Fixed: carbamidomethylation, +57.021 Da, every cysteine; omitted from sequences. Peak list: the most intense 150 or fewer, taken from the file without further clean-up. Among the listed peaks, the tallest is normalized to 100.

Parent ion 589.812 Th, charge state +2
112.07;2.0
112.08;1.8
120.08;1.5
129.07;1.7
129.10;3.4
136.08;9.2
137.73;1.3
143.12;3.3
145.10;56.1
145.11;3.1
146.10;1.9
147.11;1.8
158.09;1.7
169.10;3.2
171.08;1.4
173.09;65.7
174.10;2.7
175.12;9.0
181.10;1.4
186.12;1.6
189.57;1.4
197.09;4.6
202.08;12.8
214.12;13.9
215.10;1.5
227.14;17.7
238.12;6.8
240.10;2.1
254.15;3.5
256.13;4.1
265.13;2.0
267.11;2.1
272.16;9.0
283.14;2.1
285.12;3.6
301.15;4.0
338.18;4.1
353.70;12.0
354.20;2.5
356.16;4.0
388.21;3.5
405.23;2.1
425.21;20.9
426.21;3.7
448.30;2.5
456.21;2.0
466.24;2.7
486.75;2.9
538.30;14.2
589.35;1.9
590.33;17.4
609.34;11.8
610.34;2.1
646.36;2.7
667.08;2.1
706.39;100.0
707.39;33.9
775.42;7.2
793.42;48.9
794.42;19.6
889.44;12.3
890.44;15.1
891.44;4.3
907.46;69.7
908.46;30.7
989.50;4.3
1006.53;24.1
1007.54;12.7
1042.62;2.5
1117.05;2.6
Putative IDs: {"TAVNSPALSYR": 0.99}
Modifications: none
Elemental formula: C51H83N15O17
Theoretical neutral mass: 1177.6091 Da
Bond coverage: 9 of 10
Taxon: Homo sapiens
Precursor neutral mass: 1177.609 Da
Stretches of unproven order: T1-A2
Interpreted peaks:
136.08: Y immonium
145.10: a2
146.10: a2 isotope
158.09: y1-NH3
169.10: internal PA
173.09: b2
174.10: b2 isotope
175.12: y1
186.12: internal VN-CO
202.08: internal NS
214.12: internal VN
238.12: internal SPA-H2O
254.15: b3-H2O
256.13: internal SPA
272.16: b3
283.14: internal VNS-H2O
301.15: internal VNS
338.18: y2
353.70: y6(2+)
354.20: y6(2+) isotope
388.21: y7-H2O(2+)
425.21: y3
426.21: y3 isotope
456.21: b5-NH3
538.30: y4
609.34: y5
610.34: y5 isotope
706.39: y6
707.39: y6 isotope
775.42: y7-H2O
793.42: y7
794.42: y7 isotope
890.44: y8-NH3
907.46: y8
908.46: y8 isotope
989.50: y9-NH3
1006.53: y9

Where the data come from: Sample: Homo sapiens. Fragmentation | HCD.